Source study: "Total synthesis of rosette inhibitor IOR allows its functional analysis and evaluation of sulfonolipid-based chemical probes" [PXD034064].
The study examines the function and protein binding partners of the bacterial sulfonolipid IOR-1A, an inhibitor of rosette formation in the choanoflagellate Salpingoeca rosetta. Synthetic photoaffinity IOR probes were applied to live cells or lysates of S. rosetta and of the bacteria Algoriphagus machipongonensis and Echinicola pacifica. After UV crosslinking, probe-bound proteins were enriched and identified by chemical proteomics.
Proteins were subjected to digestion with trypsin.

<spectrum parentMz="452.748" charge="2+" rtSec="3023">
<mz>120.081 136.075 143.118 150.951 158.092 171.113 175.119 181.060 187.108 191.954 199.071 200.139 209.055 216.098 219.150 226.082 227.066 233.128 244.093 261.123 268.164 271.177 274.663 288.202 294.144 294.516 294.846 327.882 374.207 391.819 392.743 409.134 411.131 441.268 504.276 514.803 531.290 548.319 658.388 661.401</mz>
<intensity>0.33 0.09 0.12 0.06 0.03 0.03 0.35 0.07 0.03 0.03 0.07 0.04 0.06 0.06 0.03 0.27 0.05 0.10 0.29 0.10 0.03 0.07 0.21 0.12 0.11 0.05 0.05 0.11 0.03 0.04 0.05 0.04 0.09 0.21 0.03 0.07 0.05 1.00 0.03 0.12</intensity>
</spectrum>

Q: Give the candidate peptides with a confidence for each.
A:
* ENLPYLR: 90%

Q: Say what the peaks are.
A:
136.075 Y immonium
158.092 y1-NH3
175.119 y1
216.098 a2
226.082 b2-H2O
227.066 b2-NH3
233.128 internal PY-CO
244.093 b2
261.123 internal PY
271.177 y2-NH3
274.663 y4++
288.202 y2
374.207 internal LPY
531.290 y4-NH3
548.319 y4
661.401 y5

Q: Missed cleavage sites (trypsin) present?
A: It has none.

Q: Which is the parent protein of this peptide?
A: leucine--tRNA ligase (PTSG_10153, F2UQG4, Salpingoeca rosetta), residues 949 to 955.

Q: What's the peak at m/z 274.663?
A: What appears at m/z 274.663 is y4++, namely the last 4 residues (PYLR), charge 2+.

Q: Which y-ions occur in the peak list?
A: y1, y2, y4 and y5.